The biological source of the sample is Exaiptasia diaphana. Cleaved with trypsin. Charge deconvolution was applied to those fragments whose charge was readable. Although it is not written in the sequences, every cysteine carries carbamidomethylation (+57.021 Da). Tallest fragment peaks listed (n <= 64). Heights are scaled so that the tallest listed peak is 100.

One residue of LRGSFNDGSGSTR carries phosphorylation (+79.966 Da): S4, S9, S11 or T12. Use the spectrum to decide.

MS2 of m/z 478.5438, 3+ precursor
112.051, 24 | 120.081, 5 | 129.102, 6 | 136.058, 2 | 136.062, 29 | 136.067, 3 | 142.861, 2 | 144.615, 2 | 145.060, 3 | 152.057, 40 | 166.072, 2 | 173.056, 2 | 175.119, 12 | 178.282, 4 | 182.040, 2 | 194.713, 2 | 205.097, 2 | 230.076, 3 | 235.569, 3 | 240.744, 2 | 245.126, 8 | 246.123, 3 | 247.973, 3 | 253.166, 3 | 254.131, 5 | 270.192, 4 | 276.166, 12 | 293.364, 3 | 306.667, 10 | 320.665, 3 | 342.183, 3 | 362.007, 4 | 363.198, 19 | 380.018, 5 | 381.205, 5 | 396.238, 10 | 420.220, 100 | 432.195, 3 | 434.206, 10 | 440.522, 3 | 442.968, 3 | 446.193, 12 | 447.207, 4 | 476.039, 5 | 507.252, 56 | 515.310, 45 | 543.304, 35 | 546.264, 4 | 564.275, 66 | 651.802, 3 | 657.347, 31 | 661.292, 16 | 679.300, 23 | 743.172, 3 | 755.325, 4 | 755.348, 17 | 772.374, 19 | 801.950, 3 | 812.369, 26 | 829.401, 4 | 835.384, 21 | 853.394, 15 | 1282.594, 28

S4 bears the modification, and the peptide is LRGS(+79.97)FNDGSGSTR. Putting the modification on S4 matches y(5) at 507.252, y(6) at 564.275 and y(7) at 679.300; putting it on S9 does not. When tested against y(4) at 420.220, y(5) at 507.252 and y(6) at 564.275, the placement at S4 holds and the placement at S11 does not. The ions y(4) at 420.220, y(5) at 507.252 and y(6) at 564.275 fit S4 and not T12.

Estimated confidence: 0.99
Peak annotations: immonium F = 120.081, internal GS = 145.060, internal DG = 173.056, y(1) = 175.119, internal ND = 230.076, y(5)-18^2 = 245.126, b(2)-17 = 253.166, y(5)^2 = 254.131, b(2) = 270.192, y(2) = 276.166, y(3) = 363.198, b(4)-98 = 396.238, y(4) = 420.220, y(5) = 507.252, b(5)-98 = 543.304, y(6)-18 = 546.264, y(6) = 564.275, b(6)-98 = 657.347, y(7)-18 = 661.292, y(7) = 679.300, b(6) = 755.325, b(7)-98 = 772.374, b(8)-98 = 829.401